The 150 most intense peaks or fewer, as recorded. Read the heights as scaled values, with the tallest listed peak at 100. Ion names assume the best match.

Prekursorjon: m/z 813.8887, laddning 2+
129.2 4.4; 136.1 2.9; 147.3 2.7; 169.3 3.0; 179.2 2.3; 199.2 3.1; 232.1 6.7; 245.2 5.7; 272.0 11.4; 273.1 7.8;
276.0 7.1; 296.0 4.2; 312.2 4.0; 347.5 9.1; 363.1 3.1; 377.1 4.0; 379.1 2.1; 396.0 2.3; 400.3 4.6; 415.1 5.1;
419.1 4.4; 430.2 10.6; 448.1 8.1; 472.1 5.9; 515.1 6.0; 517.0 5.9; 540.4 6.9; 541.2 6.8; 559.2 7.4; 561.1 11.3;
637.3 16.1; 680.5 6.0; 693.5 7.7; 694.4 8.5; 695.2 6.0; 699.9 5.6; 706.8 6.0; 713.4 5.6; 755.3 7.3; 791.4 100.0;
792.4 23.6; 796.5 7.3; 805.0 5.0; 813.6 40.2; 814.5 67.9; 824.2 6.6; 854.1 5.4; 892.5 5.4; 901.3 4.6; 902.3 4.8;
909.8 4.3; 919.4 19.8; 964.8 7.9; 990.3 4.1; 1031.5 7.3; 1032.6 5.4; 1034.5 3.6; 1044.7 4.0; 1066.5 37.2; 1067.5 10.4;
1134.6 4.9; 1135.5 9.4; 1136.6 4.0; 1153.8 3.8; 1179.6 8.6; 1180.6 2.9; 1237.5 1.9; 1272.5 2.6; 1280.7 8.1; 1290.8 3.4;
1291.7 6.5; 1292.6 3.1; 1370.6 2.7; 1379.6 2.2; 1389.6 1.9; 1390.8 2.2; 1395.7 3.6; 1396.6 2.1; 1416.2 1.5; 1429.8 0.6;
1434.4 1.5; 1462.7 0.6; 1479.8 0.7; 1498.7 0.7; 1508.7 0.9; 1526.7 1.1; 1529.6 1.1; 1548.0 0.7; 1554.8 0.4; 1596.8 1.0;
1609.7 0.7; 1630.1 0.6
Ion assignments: y2 = 272.0 | y5 = 540.4 | y6 = 637.3 | y7 = 694.4 | y7++ = 347.5 | y8 = 791.4 | y9 = 919.4 | y10 = 1066.5 | y11 = 1179.6 | y12 = 1280.7 | y13 = 1395.7 | b2 = 232.1 | b4 = 448.1 | b5 = 561.1 | b9 = 990.3 | y9-NH3 = 902.3 | b4-H2O = 430.2 | p-H2O++ = 805.0 | y8 13C = 792.4 | y10 13C = 1067.5 | y11 13C = 1180.6 | y13 13C = 1396.6
Likeliest peptide: AC[Carbamidomethyl]DTIFQPGPPGNPR
Probability correct: 0.99
Next best: none close
Modifications: carbamidomethylation on C2
Chemical formula: C70H107N21O22S
Precursor mass error: +0.5 ppm
Bonds covered: 10 of 14
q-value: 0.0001

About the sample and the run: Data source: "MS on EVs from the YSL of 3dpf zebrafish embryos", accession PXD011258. The biological material was derived from Danio rerio. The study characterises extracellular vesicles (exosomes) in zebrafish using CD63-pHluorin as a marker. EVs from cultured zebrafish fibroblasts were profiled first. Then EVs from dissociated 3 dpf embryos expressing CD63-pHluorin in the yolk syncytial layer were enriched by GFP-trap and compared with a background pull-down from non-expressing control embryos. Conditions of this sample: material: extracellular vesicles. Digestion was done with trypsin. The fragmentation method was HCD, and the measurements were made on LTQ Orbitrap. Fragments were measured at unit resolution, so match them within 0.5 m/z.